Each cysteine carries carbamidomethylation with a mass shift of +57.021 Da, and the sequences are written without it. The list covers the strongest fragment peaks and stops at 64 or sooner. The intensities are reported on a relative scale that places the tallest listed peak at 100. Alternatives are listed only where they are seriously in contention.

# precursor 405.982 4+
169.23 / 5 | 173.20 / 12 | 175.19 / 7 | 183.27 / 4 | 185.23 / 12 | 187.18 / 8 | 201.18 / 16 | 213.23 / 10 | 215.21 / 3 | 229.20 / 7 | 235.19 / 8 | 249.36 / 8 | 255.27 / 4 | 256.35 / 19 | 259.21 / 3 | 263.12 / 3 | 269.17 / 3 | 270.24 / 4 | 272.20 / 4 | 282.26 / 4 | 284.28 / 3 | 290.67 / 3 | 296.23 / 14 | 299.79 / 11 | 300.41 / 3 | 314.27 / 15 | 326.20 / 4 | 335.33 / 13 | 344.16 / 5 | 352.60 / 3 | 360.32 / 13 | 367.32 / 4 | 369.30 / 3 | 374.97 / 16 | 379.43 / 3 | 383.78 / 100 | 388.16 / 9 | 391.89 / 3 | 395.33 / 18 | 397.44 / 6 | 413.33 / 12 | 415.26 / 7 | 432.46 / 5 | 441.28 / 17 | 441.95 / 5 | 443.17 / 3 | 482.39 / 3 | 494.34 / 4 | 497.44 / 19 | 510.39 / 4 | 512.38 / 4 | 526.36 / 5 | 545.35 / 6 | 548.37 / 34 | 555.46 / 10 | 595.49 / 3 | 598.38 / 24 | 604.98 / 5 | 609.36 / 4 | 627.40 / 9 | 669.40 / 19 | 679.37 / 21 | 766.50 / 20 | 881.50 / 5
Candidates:
* LVTVVDLDPATHGKR (99%)
Formula: C71H121N21O22; Monoisotopic mass: 1619.8995 Da; Intensity explained: 62%; Protein: Complement C3 (C3, A0ABM5FQH8); Residues whose order the peaks leave open: L1-V2, G13-K14
Fragment assignments: 175.19 y1; 185.23 a2; 213.23 b2; 249.36 y4^2; 256.35 y7^3; 296.23 b3-18; 299.79 y5^2; 314.27 b3; 335.33 y6^2; 360.32 y3; 374.97 y7-18^2; 383.78 y7^2; 395.33 b4-18; 413.33 b4; 441.28 y8^2; 497.44 y4; 555.46 y10^2; 598.38 y5; 604.98 y11^2; 627.40 b6; 669.40 y6; 766.50 y7; 881.50 y8

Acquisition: Source organism: Pogona vitticeps. The protease here was trypsin. Instrument of acquisition: Orbitrap Fusion Lumos. Expect fragment mass errors of up to 0.5 m/z.